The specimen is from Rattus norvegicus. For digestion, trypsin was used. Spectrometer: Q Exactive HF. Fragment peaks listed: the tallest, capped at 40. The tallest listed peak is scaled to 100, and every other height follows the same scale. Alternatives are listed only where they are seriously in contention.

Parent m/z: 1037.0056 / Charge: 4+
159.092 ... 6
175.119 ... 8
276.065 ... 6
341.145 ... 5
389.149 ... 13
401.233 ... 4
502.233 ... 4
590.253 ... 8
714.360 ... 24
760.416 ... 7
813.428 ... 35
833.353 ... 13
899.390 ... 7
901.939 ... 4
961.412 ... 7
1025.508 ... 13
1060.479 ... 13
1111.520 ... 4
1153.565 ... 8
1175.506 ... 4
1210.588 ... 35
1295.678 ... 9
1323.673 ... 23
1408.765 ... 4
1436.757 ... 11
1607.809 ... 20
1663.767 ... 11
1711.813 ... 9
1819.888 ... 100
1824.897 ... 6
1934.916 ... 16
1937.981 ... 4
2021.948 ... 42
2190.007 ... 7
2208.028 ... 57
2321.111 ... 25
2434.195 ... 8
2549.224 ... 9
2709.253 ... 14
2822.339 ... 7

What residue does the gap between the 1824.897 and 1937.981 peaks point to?
Measured gap 113.084 versus residue mass 113.084: a match to leucine or isoleucine (L/I).

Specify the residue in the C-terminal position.
Arginine [R].

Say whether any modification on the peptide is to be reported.
Yes, it carries carbamidomethylation on C14 and a TMTpro tag on K23.

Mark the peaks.
159.092 = W immonium; 175.119 = y1; 276.065 = internal C[Carbamidomethyl]D; 341.145 = internal PDQ; 389.149 = internal LC[Carbamidomethyl]D; 401.233 = b3; 502.233 = internal LLC[Carbamidomethyl]D; 590.253 = y5; 714.360 = b6; 760.416 = internal DPDK[TMTpro]; 813.428 = b7; 833.353 = y7; 901.939 = y13-NH3^2; 961.412 = y8; 1025.508 = b9; 1060.479 = y9; 1153.565 = b10; 1175.506 = y10; 1210.588 = b11; 1295.678 = a12; 1323.673 = b12; 1408.765 = a13; 1436.757 = b13; 1607.809 = y11; 1711.813 = b15; 1819.888 = y13; 1824.897 = b16; 1934.916 = y14; 1937.981 = b17; 2021.948 = y15; 2190.007 = y16-H2O; 2208.028 = y16; 2321.111 = y17; 2434.195 = y18; 2549.224 = y19; 2709.253 = y20; 2822.339 = y21

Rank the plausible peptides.
1) IMRPTDVPDQGLLC[Carbamidomethyl]DLLWSDPDK[TMTpro]DVQGWGENDR (confident)